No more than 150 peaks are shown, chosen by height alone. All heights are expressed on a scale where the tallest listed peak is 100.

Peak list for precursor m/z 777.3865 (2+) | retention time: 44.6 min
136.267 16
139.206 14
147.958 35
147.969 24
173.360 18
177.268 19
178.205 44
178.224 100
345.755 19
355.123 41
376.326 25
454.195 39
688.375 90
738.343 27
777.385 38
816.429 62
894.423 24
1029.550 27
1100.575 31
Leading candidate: (-17.03)-QNEVANVQPSSK(+114.04)R 90%
Explained intensity: 51%
Bond coverage: 5 of 12
From protein: PAX-interacting protein 1 (PAXIP1, Q6ZW49)
Location: 836-848
Precursor neutral mass: 1552.758 Da
Matched peaks: 355.123 = b3, 454.195 = b4, 688.375 = y5, 738.343 = b7, 777.385 = precursor++, 816.429 = y6, 1029.550 = y8, 1100.575 = y9

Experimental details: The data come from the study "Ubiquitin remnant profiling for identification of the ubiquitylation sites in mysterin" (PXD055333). This sample is of Homo sapiens origin. Recorded for this sample: strain: HEK293T; material: cells; genotype: mysterin RING finger mutant (H4014N) overexpression; extract: K-ε-GG ubiquitin remnant peptide enrichment. Digestion enzyme: trypsin. Instrument used: Orbitrap Fusion Lumos. Fragmentation used: HCD.